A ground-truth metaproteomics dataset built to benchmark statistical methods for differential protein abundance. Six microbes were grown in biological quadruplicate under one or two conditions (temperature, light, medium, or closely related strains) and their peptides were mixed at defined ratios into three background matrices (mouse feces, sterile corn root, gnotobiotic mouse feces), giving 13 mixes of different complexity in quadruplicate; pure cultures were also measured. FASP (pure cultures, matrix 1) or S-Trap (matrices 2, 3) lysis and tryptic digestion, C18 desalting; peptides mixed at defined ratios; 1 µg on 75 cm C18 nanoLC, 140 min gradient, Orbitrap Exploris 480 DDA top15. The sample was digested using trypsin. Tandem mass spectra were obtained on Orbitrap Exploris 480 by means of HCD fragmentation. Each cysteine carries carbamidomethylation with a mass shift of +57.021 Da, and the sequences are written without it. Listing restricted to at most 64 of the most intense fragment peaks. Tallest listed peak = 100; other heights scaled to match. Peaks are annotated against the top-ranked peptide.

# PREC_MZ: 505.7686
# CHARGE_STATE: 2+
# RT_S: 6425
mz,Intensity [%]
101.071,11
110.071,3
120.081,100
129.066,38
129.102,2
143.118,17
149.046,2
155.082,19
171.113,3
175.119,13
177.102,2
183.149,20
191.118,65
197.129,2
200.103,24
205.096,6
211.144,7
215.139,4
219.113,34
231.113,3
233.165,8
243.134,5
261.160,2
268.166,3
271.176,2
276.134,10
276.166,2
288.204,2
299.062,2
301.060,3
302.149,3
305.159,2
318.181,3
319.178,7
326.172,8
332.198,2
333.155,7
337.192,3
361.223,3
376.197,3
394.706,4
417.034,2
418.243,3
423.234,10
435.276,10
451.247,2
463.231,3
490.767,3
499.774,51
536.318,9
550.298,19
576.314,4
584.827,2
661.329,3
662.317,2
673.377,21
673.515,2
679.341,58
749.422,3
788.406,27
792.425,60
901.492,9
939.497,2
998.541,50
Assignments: 175.119 is y1 +R | 288.204 is y2 +L | 435.276 is y3 +F | 550.298 is y4 +D | 679.341 is y5 +E | 792.425 is y6 +I | 939.497 is y7 +F | 219.113 is b2 +AF | 332.198 is b3 +I | 271.176 is y2-17 | 418.243 is y3-17 | 661.329 is y5-18 | 662.317 is y5-17 | 191.118 is a2 | 215.139 is int(IE-28) | 233.165 is int(FI-28) | 243.134 is int(IE) | 261.160 is int(FI) | 120.081 is imm. F
Assignment: AFIEDFLR
Confidence in the match: confident
Modified residues: none; Calculated monoisotopic mass: 1009.5233 Da; Mass error: -0.6 ppm; Explained intensity: 48%; Backbone bonds with an ion: 7 of 7; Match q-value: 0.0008
Probably co-isolated: AGAFGIPIDHIFTR (3+), giving 129.066 is b2 | 200.103 is b3 | 276.166 is y2 | 423.234 is y3 | 536.318 is y4 | 673.377 is y5 | 788.406 is y6 | 901.492 is y7 | 998.541 is y8